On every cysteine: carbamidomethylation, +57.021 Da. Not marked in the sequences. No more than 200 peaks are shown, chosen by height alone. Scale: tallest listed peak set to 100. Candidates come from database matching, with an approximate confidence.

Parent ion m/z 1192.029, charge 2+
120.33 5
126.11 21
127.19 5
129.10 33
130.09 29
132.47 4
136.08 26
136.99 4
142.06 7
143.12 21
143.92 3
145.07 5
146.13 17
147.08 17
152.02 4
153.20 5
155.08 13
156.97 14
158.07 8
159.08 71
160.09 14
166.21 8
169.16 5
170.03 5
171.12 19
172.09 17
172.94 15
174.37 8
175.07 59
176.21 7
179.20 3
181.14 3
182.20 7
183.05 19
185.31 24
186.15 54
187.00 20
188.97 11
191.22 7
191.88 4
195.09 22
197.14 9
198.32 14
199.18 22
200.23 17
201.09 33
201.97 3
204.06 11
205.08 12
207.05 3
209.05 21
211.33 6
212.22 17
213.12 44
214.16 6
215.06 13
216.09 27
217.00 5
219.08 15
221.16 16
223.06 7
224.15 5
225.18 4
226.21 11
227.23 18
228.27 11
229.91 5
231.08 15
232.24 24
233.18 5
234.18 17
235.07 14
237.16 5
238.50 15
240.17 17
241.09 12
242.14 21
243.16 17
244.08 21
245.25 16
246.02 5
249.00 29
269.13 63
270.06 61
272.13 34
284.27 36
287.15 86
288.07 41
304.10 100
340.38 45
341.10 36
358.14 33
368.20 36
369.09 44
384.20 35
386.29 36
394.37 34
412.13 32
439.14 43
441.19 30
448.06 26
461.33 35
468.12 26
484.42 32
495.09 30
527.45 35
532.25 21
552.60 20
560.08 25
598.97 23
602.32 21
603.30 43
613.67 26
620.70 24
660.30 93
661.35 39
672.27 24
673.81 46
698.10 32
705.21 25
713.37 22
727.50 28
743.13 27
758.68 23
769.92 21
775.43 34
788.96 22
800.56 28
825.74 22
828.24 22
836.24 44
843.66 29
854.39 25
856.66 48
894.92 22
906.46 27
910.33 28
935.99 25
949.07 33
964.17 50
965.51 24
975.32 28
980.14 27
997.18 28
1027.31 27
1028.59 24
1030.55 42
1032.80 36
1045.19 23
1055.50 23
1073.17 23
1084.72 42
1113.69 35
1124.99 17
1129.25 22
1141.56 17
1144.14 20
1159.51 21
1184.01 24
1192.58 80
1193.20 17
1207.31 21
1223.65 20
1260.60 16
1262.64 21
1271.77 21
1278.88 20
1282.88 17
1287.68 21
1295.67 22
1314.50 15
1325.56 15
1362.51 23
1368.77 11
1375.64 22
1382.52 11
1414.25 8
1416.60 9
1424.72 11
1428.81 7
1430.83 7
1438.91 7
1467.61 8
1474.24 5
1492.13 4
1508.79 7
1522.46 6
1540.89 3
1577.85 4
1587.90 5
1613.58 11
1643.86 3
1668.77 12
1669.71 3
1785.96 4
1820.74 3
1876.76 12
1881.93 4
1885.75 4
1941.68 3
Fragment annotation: 175.07 is y1+ +R, 304.10 is y2+ +E, 603.30 is y5+ +LAD, 660.30 is y6+ +G, 775.43 is y7+ +D, 1223.65 is y11+, 964.17 is y17++, 186.15 is b2+ +AN, 287.15 is b3+ +T, 386.29 is b4+ +V, 169.16 is b2-NH3+, 269.13 is b3-H2O+, 368.20 is b4-H2O+, 369.09 is b4-NH3+, 439.14 is b5-H2O+, 1876.76 is b18-NH3+, 159.08 is Imm-W, 661.35 is y6+ M+1
Candidates:
#1 ANTVAPGWFDTEM(+15.99)TADGLADER (90%)
Formula: C101H151N27O38S; Monoisotopic mass: 2382.0434 Da; Share of listed intensity explained: 21%; Bond coverage: 10 of 21; Protein match: 2-deoxy-D-gluconate 3-dehydrogenase (MSMEG_3379, A0QXP6); Species: Mycolicibacterium smegmatis

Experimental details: Source species: Mycolicibacterium smegmatis. Experimental condition: material: whole cells; medium: Middlebrook 7H9; time: mid-exponential phase (OD600 0.8); genotype: nagA deletion mutant. Digest: trypsin. Instrument: Orbitrap Fusion. Fragment tolerance: 0.5 m/z.